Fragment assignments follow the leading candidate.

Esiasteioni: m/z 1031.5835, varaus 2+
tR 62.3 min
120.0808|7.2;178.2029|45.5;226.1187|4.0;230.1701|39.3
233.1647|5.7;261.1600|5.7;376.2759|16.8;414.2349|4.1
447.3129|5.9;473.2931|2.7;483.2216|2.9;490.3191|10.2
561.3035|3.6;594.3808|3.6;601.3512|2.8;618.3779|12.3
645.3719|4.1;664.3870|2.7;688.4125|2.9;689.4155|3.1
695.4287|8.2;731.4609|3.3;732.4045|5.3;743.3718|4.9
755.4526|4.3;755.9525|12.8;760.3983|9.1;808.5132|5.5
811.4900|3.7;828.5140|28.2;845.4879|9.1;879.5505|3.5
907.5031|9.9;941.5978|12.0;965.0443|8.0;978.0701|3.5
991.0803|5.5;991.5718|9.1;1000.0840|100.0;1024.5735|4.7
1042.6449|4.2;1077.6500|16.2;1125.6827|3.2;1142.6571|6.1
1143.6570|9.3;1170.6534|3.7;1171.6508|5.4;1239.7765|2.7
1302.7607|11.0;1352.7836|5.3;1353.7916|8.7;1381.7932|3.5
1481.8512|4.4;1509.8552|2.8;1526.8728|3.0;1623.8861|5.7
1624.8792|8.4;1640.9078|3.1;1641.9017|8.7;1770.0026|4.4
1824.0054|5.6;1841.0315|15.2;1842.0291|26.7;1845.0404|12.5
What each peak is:
- y1 +K(+229.16), 376.2759
- y2 +N, 490.3191
- y3 +Q, 618.3779
- y4 +I, 731.4609
- y5 +P, 828.5140
- y6 +L, 941.5978
- y7 +T, 1042.6449
- y9 +LM(+15.99), 1302.7607
- b2 +LF, 261.1600
- b5 +LDR, 645.3719
- b6 +D, 760.3983
- y2-NH3, 473.2931
- y3-NH3, 601.3512
- y5-NH3, 811.4900
- y8-CH4SO, 1125.6827
- y10-CH4SO, 1353.7916
- b6-NH3, 743.3718
- b10-CH4SO, 1170.6534
- a2, 233.1647
- a6, 732.4045
- F immonium, 120.0808
- intact tag, 230.1701
- b10-CH4SO M+1, 1171.6508
Rank 1: LFLDRDLM(+15.99)TLPIQNK(+229.16)
ID confidence: high
Modifications: oxidation on M8 and a TMT 6/10/11-plex tag on K15 | Monoisotopic mass: 2061.1495 Da | Bonds covered: 10 of 14 | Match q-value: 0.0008 | Species: Mus musculus | Order not fixed by the main ion series: L1-F2, L3-R5, L7-M8

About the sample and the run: Taxonomy: Mus musculus. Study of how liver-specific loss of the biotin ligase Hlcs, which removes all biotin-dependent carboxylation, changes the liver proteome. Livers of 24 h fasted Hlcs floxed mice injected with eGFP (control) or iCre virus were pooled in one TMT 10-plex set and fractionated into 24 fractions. The sample: run type: fraction series; material: liver; genotype: Hlcs floxed; time: 24 h fasted; tmt mix: eGFP-injected control and iCre-injected Hlcs liver knockout; fraction: 7. For digestion, trypsin was used. Acquired on Orbitrap Fusion Lumos with HCD.